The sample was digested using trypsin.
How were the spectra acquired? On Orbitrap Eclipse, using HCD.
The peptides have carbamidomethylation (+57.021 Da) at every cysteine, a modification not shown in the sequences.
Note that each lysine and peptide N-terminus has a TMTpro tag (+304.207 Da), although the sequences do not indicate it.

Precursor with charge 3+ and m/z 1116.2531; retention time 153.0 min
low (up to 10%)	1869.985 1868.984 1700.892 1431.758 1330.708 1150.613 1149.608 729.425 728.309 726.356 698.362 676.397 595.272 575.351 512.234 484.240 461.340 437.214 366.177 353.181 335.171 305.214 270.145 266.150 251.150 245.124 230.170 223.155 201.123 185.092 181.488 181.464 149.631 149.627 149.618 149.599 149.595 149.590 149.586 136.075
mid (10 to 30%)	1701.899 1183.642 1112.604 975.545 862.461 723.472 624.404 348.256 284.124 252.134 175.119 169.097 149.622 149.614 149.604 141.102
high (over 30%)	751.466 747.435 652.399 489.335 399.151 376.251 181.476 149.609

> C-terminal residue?
R (arginine).

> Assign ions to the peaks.
- 136.08: imm. Y
- 141.10: internal-PA-CO
- 169.10: internal-PA
- 175.12: y1
- 201.12: internal-TV
- 223.16: internal-HL-CO
- 245.12: y2-NH3
- 251.15: internal-HL
- 252.13: internal-PAT-H2O
- 266.15: internal-PAP
- 270.15: internal-PAT
- 284.12: internal-PAD
- 305.21: cleaved tag
- 348.26: a1
- 366.18: internal-HLD
- 376.25: b1
- 399.15: internal-PADD
- 437.21: internal-AHLD
- 461.34: a2
- 489.34: b2
- 512.23: internal-PADDL
- 575.35: y5
- 624.40: a3
- 652.40: b3
- 676.40: y6
- 723.47: a4
- 729.43: y7-H2O
- 747.44: y7
- 751.47: b4
- 862.46: y8
- 975.55: y9
- 1112.60: y10
- 1149.61: b8
- 1150.61: b8+i
- 1183.64: y11
- 1330.71: y12
- 1431.76: y13
- 1700.89: y16
- 1701.90: y16+i
- 1868.98: y18
- 1869.99: y18+i

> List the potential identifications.
AIYVPADDLTDPAPATTFAHLDATTVLSR - 0.99